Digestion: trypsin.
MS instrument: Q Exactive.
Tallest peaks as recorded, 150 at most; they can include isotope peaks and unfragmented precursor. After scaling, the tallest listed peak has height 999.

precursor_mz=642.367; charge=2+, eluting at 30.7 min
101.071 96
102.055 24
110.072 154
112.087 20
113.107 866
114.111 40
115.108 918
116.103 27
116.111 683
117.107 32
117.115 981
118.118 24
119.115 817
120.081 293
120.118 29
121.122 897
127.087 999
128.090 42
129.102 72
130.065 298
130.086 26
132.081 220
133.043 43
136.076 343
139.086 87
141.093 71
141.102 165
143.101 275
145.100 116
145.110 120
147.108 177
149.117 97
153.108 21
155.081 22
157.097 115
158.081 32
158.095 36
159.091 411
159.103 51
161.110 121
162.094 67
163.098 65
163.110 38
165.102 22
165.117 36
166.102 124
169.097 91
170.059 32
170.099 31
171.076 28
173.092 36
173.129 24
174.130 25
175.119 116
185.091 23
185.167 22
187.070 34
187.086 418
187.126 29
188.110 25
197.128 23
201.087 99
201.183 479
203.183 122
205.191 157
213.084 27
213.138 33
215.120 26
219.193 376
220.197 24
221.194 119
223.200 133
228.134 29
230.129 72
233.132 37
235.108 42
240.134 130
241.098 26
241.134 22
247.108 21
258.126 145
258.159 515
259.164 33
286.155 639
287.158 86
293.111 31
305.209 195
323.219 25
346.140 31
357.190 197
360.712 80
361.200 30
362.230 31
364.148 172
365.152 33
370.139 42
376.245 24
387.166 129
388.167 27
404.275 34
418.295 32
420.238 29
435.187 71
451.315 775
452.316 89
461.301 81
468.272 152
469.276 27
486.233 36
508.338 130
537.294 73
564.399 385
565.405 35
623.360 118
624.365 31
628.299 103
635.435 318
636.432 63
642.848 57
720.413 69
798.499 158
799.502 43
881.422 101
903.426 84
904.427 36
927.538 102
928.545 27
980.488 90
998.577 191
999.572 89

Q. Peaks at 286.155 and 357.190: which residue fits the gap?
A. Gap: 71.035 | Match: alanine (A) | Residue mass: 71.037

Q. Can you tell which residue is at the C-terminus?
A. Lysine, written K.

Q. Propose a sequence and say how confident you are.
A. VWAEYALK(itraq8) - very strong

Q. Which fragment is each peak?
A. 117.12 tag reporter, 115.11 tag reporter, 121.12 tag reporter, 113.11 tag reporter, 119.12 tag reporter, 451.32 y1, 116.11 tag reporter, 286.16 b2, 258.16 a2, 159.09 imm. W, 564.40 y2, 136.08 imm. Y, 635.44 y3, 357.19 b3, 305.21 intact tag, 998.58 y6, 364.15 int(AEY), 798.50 y4, 387.17 int(WAE), 927.54 y5, 999.57 y6 M+1, 452.32 y1 M+1, 287.16 b2 M+1, 435.19 int(AEYA), 799.50 y4 M+1, 114.11 tag reporter, 486.23 b4, 565.41 y2 M+1, 365.15 int(AEY) M+1, 259.16 a2 M+1, 117.11 tag reporter, 346.14 int(AEY-H2O), 120.12 tag reporter, 928.55 y5 M+1, 388.17 int(WAE) M+1, 116.10 tag reporter, 102.06 imm. E, 118.12 tag reporter

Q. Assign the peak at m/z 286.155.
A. m/z 286.155 is labelled b2, which refers to the first 2 residues (VW), charge 1+.

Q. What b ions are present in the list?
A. b2, b3 and b4.

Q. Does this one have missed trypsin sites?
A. No site was missed.